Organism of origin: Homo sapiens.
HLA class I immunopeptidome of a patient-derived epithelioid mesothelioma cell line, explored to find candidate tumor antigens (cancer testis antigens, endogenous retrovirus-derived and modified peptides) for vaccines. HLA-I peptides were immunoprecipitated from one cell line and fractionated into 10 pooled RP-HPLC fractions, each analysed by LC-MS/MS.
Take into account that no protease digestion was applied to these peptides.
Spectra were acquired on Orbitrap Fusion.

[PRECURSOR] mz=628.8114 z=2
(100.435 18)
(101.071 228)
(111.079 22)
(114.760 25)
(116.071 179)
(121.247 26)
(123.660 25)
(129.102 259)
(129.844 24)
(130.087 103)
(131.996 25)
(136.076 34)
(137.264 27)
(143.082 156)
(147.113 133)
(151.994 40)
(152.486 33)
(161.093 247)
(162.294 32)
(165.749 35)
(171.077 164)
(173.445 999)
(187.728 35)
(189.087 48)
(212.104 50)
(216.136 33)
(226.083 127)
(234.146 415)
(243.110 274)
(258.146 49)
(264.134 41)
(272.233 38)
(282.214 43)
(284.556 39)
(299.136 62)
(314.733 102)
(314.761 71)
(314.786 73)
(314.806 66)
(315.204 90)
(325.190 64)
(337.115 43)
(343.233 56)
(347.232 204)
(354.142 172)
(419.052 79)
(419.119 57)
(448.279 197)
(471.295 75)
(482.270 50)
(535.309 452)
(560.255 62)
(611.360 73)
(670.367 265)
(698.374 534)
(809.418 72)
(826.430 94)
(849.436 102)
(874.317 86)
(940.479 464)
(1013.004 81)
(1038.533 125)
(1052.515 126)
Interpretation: STQNQYSTLSK (prob. 99%)
Mods: none
Error: +3.0 ppm
Intensity explained: 50%
Bonds covered: 9 of 10
Source protein: Serine/threonine-protein kinase N2 (PKN2, Q16513)
Residues: 313-323
Organism: Homo sapiens
Observed mass: 1255.608 Da
Order not fixed by the main ion series: S1-T2
Interpreted peaks:
(100.435 18) ?
(101.071 228) Imm-Q
(111.079 22) ?
(114.760 25) ?
(116.071 179) ?
(121.247 26) ?
(123.660 25) ?
(129.102 259) y1-H2O
(129.844 24) ?
(130.087 103) y1-NH3
(131.996 25) ?
(136.076 34) Imm-Y
(137.264 27) ?
(143.082 156) ?
(147.113 133) y1
(151.994 40) ?
(152.486 33) ?
(161.093 247) a2
(162.294 32) ?
(165.749 35) ?
(171.077 164) b2-H2O
(173.445 999) ?
(187.728 35) ?
(189.087 48) b2
(212.104 50) ?
(216.136 33) y2-H2O
(226.083 127) ?
(234.146 415) y2
(243.110 274) int. QN
(258.146 49) ?
(264.134 41) ?
(272.233 38) ?
(282.214 43) ?
(284.556 39) ?
(299.136 62) b3-H2O
(314.733 102) ?
(314.761 71) ?
(314.786 73) ?
(314.806 66) ?
(315.204 90) ?
(325.190 64) ?
(337.115 43) ?
(343.233 56) ?
(347.232 204) y3
(354.142 172) ?
(419.052 79) ?
(419.119 57) ?
(448.279 197) y4
(471.295 75) ?
(482.270 50) ?
(535.309 452) y5
(560.255 62) ?
(611.360 73) ?
(670.367 265) ?
(698.374 534) y6
(809.418 72) y7-NH3
(826.430 94) y7
(849.436 102) ?
(874.317 86) ?
(940.479 464) y8
(1013.004 81) ?
(1038.533 125) ?
(1052.515 126) ?